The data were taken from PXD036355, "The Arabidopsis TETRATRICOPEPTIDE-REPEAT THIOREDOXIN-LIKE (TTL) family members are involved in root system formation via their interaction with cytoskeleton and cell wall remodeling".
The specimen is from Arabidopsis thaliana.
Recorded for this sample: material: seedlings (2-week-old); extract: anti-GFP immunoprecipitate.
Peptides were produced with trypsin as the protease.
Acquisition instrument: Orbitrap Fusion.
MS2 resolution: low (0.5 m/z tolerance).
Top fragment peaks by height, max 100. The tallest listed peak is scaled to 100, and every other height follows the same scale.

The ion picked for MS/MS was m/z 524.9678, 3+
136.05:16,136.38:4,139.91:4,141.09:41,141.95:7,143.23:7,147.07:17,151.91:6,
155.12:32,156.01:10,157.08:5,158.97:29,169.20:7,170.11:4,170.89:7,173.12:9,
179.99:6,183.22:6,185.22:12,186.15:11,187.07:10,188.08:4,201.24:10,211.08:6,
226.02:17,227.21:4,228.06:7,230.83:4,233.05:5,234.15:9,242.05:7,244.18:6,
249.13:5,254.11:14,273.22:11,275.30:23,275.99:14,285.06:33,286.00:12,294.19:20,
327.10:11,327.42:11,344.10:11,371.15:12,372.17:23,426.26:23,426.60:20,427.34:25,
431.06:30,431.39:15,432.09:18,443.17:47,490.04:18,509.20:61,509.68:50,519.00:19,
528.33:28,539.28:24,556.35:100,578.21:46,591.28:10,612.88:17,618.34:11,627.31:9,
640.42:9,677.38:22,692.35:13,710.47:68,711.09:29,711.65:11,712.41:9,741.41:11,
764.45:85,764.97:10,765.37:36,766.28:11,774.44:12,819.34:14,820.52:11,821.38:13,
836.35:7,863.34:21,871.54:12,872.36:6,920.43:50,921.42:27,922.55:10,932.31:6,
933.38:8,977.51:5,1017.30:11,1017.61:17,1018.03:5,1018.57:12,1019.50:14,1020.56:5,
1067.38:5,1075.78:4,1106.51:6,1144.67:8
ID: K[+57.0215]SVALPGVSVFHFK 0.50 / [+57.0215]-KSVALPGVSVFHFK 0.40
Identified fragments, taking the likeliest candidate:
147.07,y1
273.22,b2
294.19,y2
327.42,b6++
344.10,a3
372.17,b3
426.26,b4-NH3
431.06,y3
443.17,b4
509.20,y9++
519.00,parent-H2O+++
539.28,b5-NH3
556.35,b5
578.21,y4
640.42,b12++
677.38,y5
710.47,b7
764.45,y6
863.34,y7
920.43,y8
921.42,y8 13C
977.51,b10-H2O
1017.61,y9